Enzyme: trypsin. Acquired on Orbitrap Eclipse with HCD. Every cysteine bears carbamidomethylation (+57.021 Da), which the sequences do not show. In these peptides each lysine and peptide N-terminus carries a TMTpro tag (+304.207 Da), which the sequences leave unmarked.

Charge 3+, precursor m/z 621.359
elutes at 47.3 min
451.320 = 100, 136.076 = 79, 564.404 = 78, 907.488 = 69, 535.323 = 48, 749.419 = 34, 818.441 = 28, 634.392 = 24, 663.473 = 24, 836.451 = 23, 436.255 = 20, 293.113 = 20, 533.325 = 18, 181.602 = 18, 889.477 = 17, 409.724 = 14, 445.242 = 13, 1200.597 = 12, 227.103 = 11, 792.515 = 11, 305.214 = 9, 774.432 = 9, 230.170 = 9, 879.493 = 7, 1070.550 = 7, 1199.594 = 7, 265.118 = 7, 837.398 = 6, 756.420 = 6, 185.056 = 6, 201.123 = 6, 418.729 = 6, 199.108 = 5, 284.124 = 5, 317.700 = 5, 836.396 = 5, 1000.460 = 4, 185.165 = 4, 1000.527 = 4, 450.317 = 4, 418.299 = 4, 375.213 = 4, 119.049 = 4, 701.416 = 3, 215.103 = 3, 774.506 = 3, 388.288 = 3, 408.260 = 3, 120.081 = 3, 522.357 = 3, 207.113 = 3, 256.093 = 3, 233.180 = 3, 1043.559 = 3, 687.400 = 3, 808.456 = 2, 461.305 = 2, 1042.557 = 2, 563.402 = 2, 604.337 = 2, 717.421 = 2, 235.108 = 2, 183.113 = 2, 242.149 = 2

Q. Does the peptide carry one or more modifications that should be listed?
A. The answer is no.

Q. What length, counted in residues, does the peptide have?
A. 11 residues.

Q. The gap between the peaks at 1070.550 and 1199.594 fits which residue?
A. It works out to 129.044, which fits glutamate (E) (residue mass 129.043).

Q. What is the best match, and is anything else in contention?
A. MVVDSAYEVIK
Reliability: almost certain
Not ruled out: nothing close

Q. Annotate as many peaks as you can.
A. 136.076 Y immonium | 207.113 internal-AY-CO | 215.103 internal-VD | 235.108 internal-AY | 265.118 internal-YE-CO | 293.113 internal-YE | 305.214 whole tag | 408.260 a1 | 436.255 b1 | 451.320 y1 | 535.323 b2 | 564.404 y2 | 634.392 b3 | 663.473 y3 | 749.419 b4 | 774.506 y4-H2O | 792.515 y4 | 808.456 a5 | 818.441 b5-H2O | 836.451 b5 | 879.493 a6 | 889.477 b6-H2O | 907.488 b6 | 1042.557 a7 | 1043.559 a7 iso1 | 1070.550 b7 | 1199.594 b8

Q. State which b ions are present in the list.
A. b1, b2, b3, b4, b5, b6, b7 and b8.